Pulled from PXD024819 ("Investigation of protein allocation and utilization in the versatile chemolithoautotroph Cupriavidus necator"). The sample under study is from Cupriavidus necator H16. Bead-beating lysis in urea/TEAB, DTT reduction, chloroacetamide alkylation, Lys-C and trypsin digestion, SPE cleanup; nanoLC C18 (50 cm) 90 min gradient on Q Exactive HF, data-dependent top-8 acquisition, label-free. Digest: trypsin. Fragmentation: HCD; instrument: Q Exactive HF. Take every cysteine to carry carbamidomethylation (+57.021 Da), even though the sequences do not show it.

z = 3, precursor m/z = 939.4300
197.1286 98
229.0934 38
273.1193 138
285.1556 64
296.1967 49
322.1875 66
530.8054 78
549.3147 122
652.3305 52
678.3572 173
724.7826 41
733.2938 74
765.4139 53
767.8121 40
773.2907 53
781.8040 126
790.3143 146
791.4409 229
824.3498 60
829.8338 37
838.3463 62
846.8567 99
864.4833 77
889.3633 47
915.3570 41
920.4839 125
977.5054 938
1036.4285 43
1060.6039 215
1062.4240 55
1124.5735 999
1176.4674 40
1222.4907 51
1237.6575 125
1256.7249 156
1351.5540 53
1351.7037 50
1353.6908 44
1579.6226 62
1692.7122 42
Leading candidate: TGNMNFSHFGEENNLFGELENLFR
Confidence in the match: firm
Modified residues: none; Elemental formula: C124H178N34O40S; Cleavages seen: 13 of 23; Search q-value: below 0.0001; Protein: Phosphoribulokinase, chromosomal (cfxP, P19923); Location: 62-85; Measured neutral mass: 2815.268 Da; Order not shown by the fragments: T1-N3, M4-H8, G10-E11, E12-N13, N21-L22, F23-R24
Peak annotations: NN internal = 229.0934 | b3 = 273.1193 | y2 = 322.1875 | y4 = 549.3147 | y5 = 678.3572 | b13-NH3^2 = 724.7826 | b13^2 = 733.2938 | b14-NH3^2 = 781.8040 | b14^2 = 790.3143 | y6 = 791.4409 | b15-NH3^2 = 838.3463 | b15^2 = 846.8567 | b8 = 889.3633 | y7 = 920.4839 | y8 = 977.5054 | b9 = 1036.4285 | y9 = 1124.5735 | b11 = 1222.4907 | y10 = 1237.6575 | y11 = 1351.7037 | b14 = 1579.6226 | b15 = 1692.7122